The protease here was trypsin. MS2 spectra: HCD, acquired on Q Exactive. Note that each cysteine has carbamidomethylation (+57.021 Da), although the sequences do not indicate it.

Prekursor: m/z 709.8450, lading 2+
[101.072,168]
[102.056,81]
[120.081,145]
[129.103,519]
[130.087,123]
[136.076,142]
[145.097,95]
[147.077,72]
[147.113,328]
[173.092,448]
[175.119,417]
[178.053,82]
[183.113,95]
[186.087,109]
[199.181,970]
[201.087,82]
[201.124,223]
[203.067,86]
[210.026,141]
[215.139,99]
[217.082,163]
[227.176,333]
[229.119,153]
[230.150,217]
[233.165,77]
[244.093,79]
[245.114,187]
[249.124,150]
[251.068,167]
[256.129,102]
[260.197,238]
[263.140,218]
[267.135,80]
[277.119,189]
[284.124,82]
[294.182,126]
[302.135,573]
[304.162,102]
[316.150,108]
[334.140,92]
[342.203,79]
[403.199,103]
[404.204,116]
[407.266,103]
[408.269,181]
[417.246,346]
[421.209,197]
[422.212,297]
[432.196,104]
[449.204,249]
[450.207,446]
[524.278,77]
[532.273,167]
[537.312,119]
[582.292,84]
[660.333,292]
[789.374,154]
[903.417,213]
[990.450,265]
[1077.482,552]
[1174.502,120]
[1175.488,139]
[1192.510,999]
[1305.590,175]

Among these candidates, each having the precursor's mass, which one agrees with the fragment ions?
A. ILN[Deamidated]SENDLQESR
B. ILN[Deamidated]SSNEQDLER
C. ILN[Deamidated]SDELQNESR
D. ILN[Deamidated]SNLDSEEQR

Option B, ILN[Deamidated]SSNEQDLER. How many b and y ions match? 7 for A, 13 for B, 7 for C and 7 for D.

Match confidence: confident
Assigned peaks: 1192.510 = y10+, 199.181 = a2+, 1077.482 = y9+, 175.119 = y1+, 417.246 = y3+, 227.176 = b2+, 660.333 = y5+, 990.450 = y8+, 903.417 = y7+, 1305.590 = y11+, 101.072 = imm Q, 532.273 = y4+, 789.374 = y6+, 1175.488 = y10-NH3+, 1174.502 = y10-H2O+, 316.150 = int LN[Deamidated]S, 304.162 = y2+, 102.056 = imm E, 342.203 = b3+